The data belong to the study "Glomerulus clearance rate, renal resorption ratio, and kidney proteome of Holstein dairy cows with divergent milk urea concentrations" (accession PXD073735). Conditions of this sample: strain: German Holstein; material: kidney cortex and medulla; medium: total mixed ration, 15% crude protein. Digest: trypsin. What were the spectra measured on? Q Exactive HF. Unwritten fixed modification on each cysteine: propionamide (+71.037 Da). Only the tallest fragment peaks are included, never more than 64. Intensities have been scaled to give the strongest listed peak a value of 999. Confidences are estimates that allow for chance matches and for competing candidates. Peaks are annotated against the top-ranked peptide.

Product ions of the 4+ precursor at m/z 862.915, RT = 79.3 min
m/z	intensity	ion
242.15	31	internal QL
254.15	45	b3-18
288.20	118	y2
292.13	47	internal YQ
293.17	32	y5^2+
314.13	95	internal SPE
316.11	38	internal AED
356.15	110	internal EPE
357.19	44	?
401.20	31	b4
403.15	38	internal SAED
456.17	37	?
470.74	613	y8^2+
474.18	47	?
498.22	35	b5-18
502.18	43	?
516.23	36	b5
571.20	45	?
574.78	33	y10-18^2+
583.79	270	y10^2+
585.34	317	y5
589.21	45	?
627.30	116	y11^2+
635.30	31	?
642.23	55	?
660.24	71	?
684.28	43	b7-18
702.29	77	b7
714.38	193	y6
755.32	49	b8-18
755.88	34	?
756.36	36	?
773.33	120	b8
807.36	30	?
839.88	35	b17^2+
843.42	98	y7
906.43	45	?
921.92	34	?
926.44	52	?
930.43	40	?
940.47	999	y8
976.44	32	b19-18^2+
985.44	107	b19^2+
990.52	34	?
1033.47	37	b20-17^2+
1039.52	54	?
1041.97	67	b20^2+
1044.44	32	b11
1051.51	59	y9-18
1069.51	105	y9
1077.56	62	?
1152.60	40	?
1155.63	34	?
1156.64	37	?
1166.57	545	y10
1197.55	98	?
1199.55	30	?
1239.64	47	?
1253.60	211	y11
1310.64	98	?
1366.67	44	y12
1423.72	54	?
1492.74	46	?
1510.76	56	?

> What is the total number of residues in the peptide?
It contains 32 residues.

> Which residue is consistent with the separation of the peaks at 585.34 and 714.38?
The step is 129.04; glutamate (E) has residue mass 129.04 and matches it.

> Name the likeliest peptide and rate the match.
ISAEDADAPSSPN[Deamidated]SHVVYQLLSPEPEEPAELR
Assignment confidence: highly likely
Close rivals: ISAEDADAPSSPNSHVVYQ[Deamidated]LLSPEPEEPAELR, less likely
Localization is not certain.